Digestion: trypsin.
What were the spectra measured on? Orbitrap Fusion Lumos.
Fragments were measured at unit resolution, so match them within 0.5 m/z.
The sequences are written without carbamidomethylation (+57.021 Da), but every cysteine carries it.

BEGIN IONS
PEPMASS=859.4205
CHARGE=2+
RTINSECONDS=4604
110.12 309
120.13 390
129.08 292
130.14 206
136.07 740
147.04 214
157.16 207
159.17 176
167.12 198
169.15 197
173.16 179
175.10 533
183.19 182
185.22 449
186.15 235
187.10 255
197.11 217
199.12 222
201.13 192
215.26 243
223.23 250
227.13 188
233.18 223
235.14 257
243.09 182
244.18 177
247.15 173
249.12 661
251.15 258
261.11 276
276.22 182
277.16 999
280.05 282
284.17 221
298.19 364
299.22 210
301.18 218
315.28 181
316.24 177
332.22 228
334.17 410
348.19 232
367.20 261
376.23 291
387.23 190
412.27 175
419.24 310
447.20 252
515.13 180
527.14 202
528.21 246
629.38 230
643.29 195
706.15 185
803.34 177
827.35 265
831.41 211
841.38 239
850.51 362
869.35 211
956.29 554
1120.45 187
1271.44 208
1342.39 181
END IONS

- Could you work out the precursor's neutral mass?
  1716.826 Da, obtained as 2 × (m/z − 1.00728).

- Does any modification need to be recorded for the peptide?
  No reportable modification.

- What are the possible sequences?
  LYVATDVSYETATER, probability 99%

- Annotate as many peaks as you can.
  136.07 is imm Y, 157.16 is y(1)-H2O, 175.10 is y(1), 249.12 is a(2), 277.16 is b(2), 348.19 is a(3), 376.23 is b(3), 387.23 is y(3)-H2O, 419.24 is a(4), 447.20 is b(4), 528.21 is y(9)++, 831.41 is b(8)-H2O, 850.51 is prec-H2O++, 869.35 is y(7), 956.29 is y(8), 1271.44 is y(11)